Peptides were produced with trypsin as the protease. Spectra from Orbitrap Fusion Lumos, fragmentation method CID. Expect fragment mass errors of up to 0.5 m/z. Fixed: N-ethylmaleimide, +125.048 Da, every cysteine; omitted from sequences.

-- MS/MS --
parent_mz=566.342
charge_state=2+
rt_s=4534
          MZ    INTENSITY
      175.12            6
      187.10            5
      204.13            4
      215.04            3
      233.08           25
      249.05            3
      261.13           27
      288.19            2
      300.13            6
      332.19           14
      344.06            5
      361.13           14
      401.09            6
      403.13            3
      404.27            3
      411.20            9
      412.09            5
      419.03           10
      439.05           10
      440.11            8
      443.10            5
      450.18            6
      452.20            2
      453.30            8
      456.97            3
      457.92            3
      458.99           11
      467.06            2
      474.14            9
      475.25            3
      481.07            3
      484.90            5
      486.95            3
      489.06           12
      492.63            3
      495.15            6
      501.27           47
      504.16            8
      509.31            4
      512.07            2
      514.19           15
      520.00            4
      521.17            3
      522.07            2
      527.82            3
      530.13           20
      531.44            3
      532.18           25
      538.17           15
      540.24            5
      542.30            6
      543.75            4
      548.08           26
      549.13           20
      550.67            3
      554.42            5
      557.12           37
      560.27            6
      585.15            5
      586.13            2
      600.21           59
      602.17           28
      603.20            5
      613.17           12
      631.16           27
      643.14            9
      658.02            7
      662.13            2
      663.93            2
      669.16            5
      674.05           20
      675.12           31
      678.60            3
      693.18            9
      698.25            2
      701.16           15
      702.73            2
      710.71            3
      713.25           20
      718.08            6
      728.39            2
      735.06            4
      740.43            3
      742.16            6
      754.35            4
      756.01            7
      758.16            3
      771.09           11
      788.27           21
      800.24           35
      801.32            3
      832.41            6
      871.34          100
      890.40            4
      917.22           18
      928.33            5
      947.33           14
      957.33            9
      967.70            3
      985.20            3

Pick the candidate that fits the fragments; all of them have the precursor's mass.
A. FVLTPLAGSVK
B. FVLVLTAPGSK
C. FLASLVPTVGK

The answer is FLASLVPTVGK, option C.

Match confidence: firm
Assigned peaks: 871.34 y9 | 600.21 y6 | 501.27 y5 | 557.12 precursor-18^2 | 800.24 y8 | 631.16 b6 | 261.13 b2 | 532.18 b5 | 233.08 a2 | 713.25 y7 | 514.19 b5-18 | 332.19 b3 | 613.17 b6-18 | 419.03 b4 | 401.09 b4-18 | 928.33 b9 | 204.13 y2 | 728.39 b7